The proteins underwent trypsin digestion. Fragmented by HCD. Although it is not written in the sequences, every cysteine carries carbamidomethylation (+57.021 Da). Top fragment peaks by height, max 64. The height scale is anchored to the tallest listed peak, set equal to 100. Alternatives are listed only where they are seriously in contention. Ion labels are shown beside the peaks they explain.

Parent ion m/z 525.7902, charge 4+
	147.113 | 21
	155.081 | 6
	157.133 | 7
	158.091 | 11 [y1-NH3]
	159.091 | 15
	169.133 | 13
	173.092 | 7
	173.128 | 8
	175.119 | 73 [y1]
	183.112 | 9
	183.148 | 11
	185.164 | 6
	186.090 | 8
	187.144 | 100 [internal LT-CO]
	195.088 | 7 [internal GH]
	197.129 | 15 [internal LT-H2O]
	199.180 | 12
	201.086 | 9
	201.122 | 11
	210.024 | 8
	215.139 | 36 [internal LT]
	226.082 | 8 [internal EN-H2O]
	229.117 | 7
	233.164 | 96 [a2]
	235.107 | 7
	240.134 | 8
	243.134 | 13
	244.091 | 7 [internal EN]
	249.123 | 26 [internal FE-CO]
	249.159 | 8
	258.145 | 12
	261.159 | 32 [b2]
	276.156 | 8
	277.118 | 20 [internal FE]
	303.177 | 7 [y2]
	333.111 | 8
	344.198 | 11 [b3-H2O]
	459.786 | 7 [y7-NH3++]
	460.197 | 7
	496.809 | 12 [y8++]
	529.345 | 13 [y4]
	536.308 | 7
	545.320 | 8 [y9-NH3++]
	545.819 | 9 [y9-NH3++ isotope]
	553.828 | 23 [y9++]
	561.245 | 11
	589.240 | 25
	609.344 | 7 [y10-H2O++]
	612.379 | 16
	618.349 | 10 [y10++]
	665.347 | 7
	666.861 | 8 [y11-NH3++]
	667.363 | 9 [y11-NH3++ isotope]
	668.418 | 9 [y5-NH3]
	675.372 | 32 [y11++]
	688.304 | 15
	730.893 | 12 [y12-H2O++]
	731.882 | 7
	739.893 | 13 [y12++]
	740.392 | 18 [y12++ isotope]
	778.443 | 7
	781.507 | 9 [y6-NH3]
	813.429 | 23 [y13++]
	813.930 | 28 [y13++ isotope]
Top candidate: FLTLFENENGHIRLLQR
Probability correct: 99%
Modified residues: none
Calculated mass: 2099.1276 Da
Share of listed intensity explained: 68%
Bonds covered: 10 of 16
Neutral mass: 2099.132 Da
Order not fixed by the main ion series: F1-L2, T3-L4, G10-R13